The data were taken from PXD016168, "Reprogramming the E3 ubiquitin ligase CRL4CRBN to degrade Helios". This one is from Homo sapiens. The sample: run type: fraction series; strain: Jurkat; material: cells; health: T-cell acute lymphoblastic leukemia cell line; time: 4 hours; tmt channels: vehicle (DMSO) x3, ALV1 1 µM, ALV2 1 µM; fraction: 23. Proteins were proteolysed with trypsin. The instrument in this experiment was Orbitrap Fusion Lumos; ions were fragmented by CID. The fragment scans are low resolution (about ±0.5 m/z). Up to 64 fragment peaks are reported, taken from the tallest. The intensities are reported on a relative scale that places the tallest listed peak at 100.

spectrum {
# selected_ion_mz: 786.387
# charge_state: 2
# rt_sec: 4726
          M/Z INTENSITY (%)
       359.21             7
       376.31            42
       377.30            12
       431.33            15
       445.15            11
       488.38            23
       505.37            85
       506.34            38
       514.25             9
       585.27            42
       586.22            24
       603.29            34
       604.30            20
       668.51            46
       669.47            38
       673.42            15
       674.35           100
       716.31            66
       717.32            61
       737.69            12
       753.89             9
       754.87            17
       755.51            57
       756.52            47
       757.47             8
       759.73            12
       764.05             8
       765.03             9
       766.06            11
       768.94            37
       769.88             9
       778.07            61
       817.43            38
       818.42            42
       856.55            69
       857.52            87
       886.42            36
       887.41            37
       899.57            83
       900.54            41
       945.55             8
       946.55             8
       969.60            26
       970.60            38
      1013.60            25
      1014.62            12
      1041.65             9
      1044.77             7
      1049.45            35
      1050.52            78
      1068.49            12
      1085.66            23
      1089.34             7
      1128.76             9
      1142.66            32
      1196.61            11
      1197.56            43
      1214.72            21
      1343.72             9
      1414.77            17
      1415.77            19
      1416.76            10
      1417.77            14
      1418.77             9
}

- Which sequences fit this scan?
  {"(+42.01)-SDEASAITSYEK(+229.16)": "99%"}

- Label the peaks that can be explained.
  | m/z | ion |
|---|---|
| 376.31 | y1+ |
| 505.37 | y2+ |
| 668.51 | y3+ |
| 755.51 | y4+ |
| 856.55 | y5+ |
| 969.60 | y6+ |
| 445.15 | b4+ |
| 603.29 | b6+ |
| 716.31 | b7+ |
| 817.43 | b8+ |
| 1196.61 | b11+ |
| 359.21 | y1-NH3+ |
| 488.38 | y2-NH3+ |
| 514.25 | b5-H2O+ |
| 585.27 | b6-H2O+ |
| 886.42 | b9-H2O+ |
| 1049.45 | b10-H2O+ |
| 377.30 | y1+ 13C |
| 506.34 | y2+ 13C |

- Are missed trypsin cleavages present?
  Missed sites: 0.

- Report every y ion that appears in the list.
  y1, y2, y3, y4, y5 and y6.